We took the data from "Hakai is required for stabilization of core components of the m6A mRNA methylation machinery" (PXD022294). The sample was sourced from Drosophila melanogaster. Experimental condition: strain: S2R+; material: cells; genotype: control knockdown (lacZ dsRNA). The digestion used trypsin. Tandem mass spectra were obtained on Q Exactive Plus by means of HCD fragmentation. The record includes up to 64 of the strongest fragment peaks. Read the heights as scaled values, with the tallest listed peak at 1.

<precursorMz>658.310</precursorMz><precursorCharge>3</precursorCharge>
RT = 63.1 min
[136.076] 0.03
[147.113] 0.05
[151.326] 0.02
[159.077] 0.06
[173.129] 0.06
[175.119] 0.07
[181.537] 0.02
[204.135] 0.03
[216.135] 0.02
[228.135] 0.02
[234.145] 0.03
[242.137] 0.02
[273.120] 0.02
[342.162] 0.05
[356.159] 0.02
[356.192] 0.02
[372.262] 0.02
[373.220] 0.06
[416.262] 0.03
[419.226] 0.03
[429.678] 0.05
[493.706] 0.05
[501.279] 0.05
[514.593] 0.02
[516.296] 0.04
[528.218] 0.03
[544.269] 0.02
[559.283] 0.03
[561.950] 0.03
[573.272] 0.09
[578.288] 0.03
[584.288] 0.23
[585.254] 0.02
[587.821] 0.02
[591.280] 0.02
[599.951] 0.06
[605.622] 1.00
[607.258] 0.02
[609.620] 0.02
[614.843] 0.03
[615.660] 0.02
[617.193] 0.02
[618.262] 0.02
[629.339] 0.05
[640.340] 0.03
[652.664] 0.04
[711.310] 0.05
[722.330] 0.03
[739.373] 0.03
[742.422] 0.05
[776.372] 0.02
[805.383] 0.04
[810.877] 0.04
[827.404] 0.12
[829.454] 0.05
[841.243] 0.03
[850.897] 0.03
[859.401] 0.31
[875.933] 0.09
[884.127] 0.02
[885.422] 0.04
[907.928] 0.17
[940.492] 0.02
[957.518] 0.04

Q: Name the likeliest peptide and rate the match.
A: SAPPSEYQM[Oxidation]HSLQQPTR
Reliability: very strong, 99%

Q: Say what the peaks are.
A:
m/z 605.622: y15+++
m/z 859.401: y14++
m/z 907.928: y15++
m/z 827.404: y14-CH4SO++
m/z 573.272: y14+++
m/z 875.933: y15-CH4SO++
m/z 175.119: y1
m/z 373.220: y3
m/z 159.077: b2
m/z 742.422: y6
m/z 629.339: y5
m/z 829.454: y7
m/z 501.279: y4
m/z 810.877: y13++
m/z 850.897: y14-NH3++
m/z 136.076: Y immonium
m/z 356.192: y3-NH3
m/z 242.137: y4-H2O++
m/z 607.258: b11-H2O++
m/z 228.135: a3